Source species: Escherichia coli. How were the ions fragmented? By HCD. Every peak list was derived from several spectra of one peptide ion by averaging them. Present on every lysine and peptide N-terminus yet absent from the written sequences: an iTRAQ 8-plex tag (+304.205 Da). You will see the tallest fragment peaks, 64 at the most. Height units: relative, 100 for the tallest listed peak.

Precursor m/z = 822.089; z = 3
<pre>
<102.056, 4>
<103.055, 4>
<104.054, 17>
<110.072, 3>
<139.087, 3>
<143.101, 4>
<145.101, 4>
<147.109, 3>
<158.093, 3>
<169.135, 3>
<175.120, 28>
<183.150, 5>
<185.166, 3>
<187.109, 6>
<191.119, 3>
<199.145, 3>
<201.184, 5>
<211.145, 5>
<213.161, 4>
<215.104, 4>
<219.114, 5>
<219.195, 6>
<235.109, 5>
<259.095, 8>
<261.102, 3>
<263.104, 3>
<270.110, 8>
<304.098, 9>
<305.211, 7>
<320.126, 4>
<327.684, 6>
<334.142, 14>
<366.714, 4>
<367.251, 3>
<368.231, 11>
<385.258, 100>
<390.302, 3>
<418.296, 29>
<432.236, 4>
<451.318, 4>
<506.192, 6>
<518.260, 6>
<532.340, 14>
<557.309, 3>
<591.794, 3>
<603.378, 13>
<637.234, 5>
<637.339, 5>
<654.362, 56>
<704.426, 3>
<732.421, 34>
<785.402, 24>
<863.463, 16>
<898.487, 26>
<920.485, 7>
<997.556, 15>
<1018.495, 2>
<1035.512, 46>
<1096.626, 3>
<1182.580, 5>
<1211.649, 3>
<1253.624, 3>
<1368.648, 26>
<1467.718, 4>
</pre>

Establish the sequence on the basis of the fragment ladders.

Given a precursor m/z of 822.089 and a charge of 3+, the neutral mass equals 2463.245 Da.

Beginning at water plus a proton (19.018), read the y ions from the C-terminus:
y1 175.120: +156.102 = R
y3 385.258: +210.138 = a gap that fits L/I + P (order open)
y5 557.309: +172.051 = a gap that fits D + G (order open)
y6 654.362: +97.053 = P
y7 785.402: +131.040 = M
y8 898.487: +113.085 = L/I
y9 997.556: +99.069 = V
y10 1096.626: +99.070 = V
y11 1211.649: +115.023 = D
Intact peptide (MH+) less the final y ion: 1252.60 = residues not identified by this step

From a start of one proton (1.007), the b ions read from the N-terminal end:
b1 418.296: +417.289 = L/I with the terminal +304.21
b2 532.340: +114.044 = N
b3 603.378: +71.038 = A
b4 732.421: +129.043 = E
b5 863.463: +131.042 = M
b6 920.485: +57.022 = G
b7 1035.512: +115.027 = D
b8 1182.580: +147.068 = F
b9 1253.624: +71.044 = A
b10 1368.648: +115.024 = D
b11 1467.718: +99.070 = V

That gives LNAEMGDFADVVLMP[172.051 Da][210.138 Da]R; these steps do not settle the rest. Read L as L or I.

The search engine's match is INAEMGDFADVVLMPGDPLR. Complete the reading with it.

GD accounts for the 172.051 gap (calc. 172.048).
PL accounts for the 210.138 gap (calc. 210.137).
Peptide mass: 2463.244 Da (calculated).

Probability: 99%
Fragment annotation: 175.120 [y1 +R] | 385.258 [y3 +PL] | 557.309 [y5 +GD] | 654.362 [y6 +P] | 327.684 [y6^2+] | 785.402 [y7 +M] | 898.487 [y8 +L] | 997.556 [y9 +V] | 1096.626 [y10 +V] | 1211.649 [y11 +D] | 418.296 [b1 +I] | 532.340 [b2 +N] | 603.378 [b3 +A] | 732.421 [b4 +E] | 863.463 [b5 +M] | 920.485 [b6 +G] | 1035.512 [b7 +D] | 1182.580 [b8 +F] | 1253.624 [b9 +A] | 1368.648 [b10 +D] | 1467.718 [b11 +V] | 158.093 [y1-17] | 367.251 [y3-18] | 368.231 [y3-17] | 637.339 [y6-17] | 1018.495 [b7-17] | 390.302 [a1] | 704.426 [a4] | 183.150 [int(PL-28)] | 185.166 [int(VL-28)] | 187.109 [int(DV-28)] | 191.119 [int(FA-28)] | 199.145 [int(VV)] | 211.145 [int(PL)] | 213.161 [int(VL)] | 215.104 [int(DV)] | 219.114 [int(FA)] | 235.109 [int(DF-28)] | 263.104 [int(DF)] | 270.110 [int(PGD)] | 304.098 [int(MGD)] | 320.126 [int(GDF)] | 334.142 [int(DFA)] | 102.056 [imm E] | 104.054 [imm M] | 305.211 [whole tag]